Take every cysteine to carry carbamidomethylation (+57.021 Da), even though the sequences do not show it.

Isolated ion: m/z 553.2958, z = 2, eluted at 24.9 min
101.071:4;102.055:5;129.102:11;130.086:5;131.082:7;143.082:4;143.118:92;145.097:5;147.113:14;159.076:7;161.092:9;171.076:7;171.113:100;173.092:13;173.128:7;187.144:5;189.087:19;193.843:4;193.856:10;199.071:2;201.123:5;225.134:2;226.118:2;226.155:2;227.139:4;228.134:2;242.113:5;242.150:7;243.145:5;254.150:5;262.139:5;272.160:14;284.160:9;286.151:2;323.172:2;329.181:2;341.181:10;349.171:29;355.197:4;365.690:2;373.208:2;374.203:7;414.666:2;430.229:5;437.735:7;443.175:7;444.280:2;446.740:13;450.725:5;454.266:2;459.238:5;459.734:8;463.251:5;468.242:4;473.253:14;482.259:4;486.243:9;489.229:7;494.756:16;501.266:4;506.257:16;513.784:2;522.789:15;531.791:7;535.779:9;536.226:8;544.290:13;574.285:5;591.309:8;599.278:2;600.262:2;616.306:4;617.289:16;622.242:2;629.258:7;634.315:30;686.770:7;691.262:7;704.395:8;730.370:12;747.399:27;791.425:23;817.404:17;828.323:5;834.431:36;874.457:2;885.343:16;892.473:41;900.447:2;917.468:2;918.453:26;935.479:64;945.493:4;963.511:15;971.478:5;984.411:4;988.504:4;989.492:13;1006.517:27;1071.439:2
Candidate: VATSLQR[+0.9840]SDK
Estimated confidence: 70%
Not ruled out: VATSLQ[+0.9840]RSDK (30%)
Source protein: Sciellin (SCEL, O95171) | Organism: Homo sapiens | Measured neutral mass: 1104.577 Da
Annotation (first sequence): 101.071 imm(Q); 129.102 y1-18; 130.086 y1-17; 143.118 a2; 145.097 internal AT-28; 147.113 y1; 161.092 internal TS-28; 171.076 internal TS-18; 171.113 b2; 173.092 internal AT; 173.128 internal SL-28; 189.087 internal TS; 201.123 internal SL; 242.150 internal LQ; 254.150 b3-18; 262.139 y2; 272.160 b3; 286.151 internal QR[+0.9840]; 329.181 internal SLQ; 341.181 b4-18; 349.171 y3; 365.690 y6-17^2; 373.208 internal ATSL; 374.203 y6^2; 430.229 internal TSLQ; 454.266 b5-18; 459.238 y8-18^2; 459.734 y8-17^2; 468.242 y8^2; 489.229 y4-17; 494.756 y9-18^2; 506.257 y4; 544.290 precursor-18^2; 616.306 y5-18; 617.289 y5-17; 634.315 y5; 730.370 y6-17; 747.399 y6; 817.404 y7-17; 834.431 y7; 917.468 y8-18; 918.453 y8-17; 935.479 y8; 988.504 y9-18; 989.492 y9-17; 1006.517 y9

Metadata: This one is from Homo sapiens. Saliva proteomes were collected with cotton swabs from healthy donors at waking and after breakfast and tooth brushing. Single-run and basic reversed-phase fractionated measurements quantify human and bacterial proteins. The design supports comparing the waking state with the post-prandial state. Recorded for this sample: material: saliva; clinical group: healthy; fraction: 6. Proteins were proteolysed with trypsin. Fragmentation was carried out by HCD.